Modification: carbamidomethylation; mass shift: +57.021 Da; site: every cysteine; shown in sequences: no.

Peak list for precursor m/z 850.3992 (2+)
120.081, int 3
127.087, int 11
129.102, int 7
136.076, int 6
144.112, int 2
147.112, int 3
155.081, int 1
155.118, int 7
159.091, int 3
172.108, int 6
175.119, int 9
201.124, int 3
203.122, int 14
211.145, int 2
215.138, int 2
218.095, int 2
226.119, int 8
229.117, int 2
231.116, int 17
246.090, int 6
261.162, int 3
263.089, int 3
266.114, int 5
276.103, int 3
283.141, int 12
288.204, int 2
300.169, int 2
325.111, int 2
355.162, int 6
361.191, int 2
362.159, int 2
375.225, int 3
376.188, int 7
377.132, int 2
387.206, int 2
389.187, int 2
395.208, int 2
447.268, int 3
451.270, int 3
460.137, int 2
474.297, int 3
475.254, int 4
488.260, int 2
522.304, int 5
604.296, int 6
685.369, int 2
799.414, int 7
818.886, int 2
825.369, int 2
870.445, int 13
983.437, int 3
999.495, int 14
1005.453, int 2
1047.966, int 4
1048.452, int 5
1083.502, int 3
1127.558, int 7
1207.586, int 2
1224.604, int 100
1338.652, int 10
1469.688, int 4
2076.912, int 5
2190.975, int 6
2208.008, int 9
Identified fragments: 175.119 -> y1, 288.204 -> y2, 451.270 -> y3, 522.304 -> y4, 685.369 -> y5, 799.414 -> y6, 870.445 -> y7, 999.495 -> y8, 1127.558 -> y9, 1224.604 -> y10, 1338.652 -> y11, 1469.688 -> y12, 231.116 -> b2, 362.159 -> b3, 1207.586 -> y10-NH3, 604.296 -> y10-NH3++, 203.122 -> a2, 218.095 -> int MN-CO, 226.119 -> int PQ, 246.090 -> int MN, 263.089 -> int MM, 355.162 -> int PQE, 377.132 -> int MMN, 136.076 -> Y immonium
Assignment: VMMNPQEANYAYLR
Confidence: 0.99
Monoisotopic mass: 1698.7858 Da; Mass error: -1.1 ppm; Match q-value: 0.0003

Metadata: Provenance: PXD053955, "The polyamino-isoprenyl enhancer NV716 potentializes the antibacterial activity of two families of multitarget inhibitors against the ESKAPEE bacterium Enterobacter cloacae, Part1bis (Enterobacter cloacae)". The specimen is from Enterobacter cloacae. The peptides result from digestion with trypsin. Recorded on Q Exactive Plus. Processing: isotope clusters collapsed and converted to charge 1; other peaks left as measured.